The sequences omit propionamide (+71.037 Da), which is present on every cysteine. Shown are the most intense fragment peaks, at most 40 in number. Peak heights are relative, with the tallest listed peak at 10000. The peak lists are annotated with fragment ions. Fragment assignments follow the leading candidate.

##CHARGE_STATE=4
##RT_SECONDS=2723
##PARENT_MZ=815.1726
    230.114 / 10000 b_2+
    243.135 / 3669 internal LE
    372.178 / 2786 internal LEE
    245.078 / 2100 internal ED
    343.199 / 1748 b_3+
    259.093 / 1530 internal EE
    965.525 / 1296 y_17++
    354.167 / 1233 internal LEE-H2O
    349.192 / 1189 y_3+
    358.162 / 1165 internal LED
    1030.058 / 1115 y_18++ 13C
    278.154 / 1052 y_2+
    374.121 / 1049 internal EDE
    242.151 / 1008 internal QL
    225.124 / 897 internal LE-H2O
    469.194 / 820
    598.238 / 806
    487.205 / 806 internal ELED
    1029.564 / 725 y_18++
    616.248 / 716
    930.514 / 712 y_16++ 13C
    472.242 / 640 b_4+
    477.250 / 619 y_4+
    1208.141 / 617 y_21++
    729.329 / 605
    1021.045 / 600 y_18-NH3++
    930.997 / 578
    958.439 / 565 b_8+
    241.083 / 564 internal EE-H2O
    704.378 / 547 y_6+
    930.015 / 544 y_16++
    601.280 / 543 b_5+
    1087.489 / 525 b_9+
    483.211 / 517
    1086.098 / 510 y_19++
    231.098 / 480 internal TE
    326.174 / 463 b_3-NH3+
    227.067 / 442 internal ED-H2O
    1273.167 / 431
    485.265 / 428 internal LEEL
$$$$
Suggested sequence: TQLEELEDELQATEDAKLRLEVNLQAMK
Confidence in the match: almost certain
Molecular formula: C138H233N37O51S | Monoisotopic mass: 3256.6497 Da | Matched intensity: 90% | Cleavages seen: 14 of 27 | Organism: Homo sapiens | Neutral mass: 3256.661 Da | Stretches of unproven order: T1-Q2, L6-E7, T13-V22, N23-L24, M27-K28

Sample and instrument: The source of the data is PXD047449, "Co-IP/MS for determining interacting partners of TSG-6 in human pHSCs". Organism(s): Homo sapiens. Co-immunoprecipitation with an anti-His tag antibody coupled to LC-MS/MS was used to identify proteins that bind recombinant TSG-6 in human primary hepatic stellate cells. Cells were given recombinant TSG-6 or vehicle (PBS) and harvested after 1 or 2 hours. Sample details: material: primary hepatic stellate cells; treatment: vehicle (PBS); time: 2 h; extract: anti-His tag co-immunoprecipitation. Proteins were cut into peptides with trypsin. Fragmentation by HCD; spectra measured on Orbitrap Fusion.